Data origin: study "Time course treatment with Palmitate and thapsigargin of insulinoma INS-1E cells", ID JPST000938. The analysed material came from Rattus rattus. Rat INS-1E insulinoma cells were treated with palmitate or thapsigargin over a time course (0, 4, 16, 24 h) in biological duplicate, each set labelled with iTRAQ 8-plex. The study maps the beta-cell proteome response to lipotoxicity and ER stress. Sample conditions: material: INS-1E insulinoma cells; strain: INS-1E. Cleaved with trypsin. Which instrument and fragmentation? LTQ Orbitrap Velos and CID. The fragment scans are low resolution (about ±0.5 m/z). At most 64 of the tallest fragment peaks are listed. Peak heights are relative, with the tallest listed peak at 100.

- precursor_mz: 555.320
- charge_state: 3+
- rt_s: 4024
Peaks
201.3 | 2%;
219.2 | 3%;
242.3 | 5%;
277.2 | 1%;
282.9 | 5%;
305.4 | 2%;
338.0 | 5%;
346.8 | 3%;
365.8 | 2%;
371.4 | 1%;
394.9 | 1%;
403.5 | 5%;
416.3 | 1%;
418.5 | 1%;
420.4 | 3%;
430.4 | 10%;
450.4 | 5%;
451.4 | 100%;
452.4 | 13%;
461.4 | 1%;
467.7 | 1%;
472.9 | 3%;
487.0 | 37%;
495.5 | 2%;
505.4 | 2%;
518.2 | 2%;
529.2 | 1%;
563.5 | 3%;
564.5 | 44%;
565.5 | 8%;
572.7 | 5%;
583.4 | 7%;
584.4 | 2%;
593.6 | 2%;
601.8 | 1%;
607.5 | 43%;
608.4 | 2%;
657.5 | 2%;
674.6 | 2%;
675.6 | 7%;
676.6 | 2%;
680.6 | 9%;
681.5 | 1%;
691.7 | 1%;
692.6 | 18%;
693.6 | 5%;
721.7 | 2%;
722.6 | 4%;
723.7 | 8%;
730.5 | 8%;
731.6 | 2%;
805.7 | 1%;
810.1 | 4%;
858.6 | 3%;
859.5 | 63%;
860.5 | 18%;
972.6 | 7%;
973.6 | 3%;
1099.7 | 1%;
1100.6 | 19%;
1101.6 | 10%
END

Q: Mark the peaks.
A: 451.4 y_1+ +K(+304.21); 564.5 y_2+ +I; 282.9 y_2++; 692.6 y_3+ +Q; 346.8 y_3++; 403.5 y_4++ +I; 420.4 b_1+ +(+304.21)-D; 583.4 b_2+ +Y; 730.5 b_3+ +F; 859.5 b_4+ +E; 430.4 b_4++; 972.6 b_5+ +I; 487.0 b_5++; 1100.6 b_6+ +Q; 607.5 b_7++ +I; 674.6 y_3-H2O+; 675.6 y_3-NH3+; 452.4 y_1+ isotope; 584.4 b_2+ isotope; 676.6 y_3-NH3+ isotope; 693.6 y_3+ isotope; 731.6 b_3+ isotope; 860.5 b_4+ isotope; 973.6 b_5+ isotope; 1101.6 b_6+ isotope

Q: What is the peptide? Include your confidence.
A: (+304.21)-DYFEIQIK(+304.21) [confident, 99%]

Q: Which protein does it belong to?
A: E3 ubiquitin-protein ligase RNF14 (Rnf14, A6J3G1, Rattus norvegicus), residues 254 to 261; the same sequence is also encoded elsewhere (other genes: 1).

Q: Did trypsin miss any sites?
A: None present.

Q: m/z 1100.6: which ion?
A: m/z 1100.6 represents b_6+, namely the first 6 residues (DYFEIQ), charge 1+.

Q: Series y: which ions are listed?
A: y1, y2, y3 and y4.